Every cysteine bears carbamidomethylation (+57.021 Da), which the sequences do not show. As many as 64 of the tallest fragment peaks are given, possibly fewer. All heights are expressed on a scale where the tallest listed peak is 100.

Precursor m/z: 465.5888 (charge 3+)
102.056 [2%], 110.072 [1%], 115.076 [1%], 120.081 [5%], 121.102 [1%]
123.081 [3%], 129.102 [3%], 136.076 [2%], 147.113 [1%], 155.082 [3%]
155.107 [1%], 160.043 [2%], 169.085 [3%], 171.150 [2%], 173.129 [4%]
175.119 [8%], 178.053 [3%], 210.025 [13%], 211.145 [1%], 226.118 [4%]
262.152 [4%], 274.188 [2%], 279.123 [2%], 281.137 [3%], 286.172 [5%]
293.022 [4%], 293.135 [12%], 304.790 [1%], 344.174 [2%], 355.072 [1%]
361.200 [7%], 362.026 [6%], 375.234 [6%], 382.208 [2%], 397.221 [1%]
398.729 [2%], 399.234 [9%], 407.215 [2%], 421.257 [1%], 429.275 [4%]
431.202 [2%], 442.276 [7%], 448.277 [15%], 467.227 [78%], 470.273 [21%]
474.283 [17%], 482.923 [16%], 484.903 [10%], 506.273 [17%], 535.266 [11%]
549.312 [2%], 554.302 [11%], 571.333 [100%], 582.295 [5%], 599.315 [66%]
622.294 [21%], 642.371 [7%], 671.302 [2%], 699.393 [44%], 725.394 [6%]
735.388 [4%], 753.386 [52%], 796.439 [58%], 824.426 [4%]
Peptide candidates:
1. RLEAEPGAPLWR, probability 99%
Modifications: none | Formula: C63H99N19O17 | Calculated mass: 1393.7466 Da | Precursor mass error: -1.5 ppm | Explained intensity: 62% | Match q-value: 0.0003 | Protein's organism: Chlamydomonas reinhardtii | Neutral mass: 1393.745 Da | Order taken from the database: R1-E3
Fragment matches: 102.056 is Imm-E; 155.082 is PG internal; 175.119 is y1; 211.145 is PL internal; 226.118 is PGA internal; 286.172 is y4^2; 344.174 is y2-NH3; 361.200 is y2; 382.208 is b3-NH3; 397.221 is PLW internal; 398.729 is y7^2; 399.234 is b3; 442.276 is a4; 470.273 is b4; 474.283 is y3; 554.302 is y4-NH3; 571.333 is y4; 582.295 is b5-NH3; 599.315 is b5; 642.371 is y5; 699.393 is y6; 725.394 is a7; 735.388 is b7-H2O; 753.386 is b7; 796.439 is y7; 824.426 is b8

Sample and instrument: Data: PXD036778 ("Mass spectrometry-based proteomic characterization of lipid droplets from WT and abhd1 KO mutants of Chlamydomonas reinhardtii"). The biological material was derived from Chlamydomonas reinhardtii. Conditions of this sample: material: isolated lipid droplets; treatment: nitrogen starvation; genotype: abhd1-2 knockout. Digestion enzyme: trypsin. Instrument for these spectra: Q Exactive HF.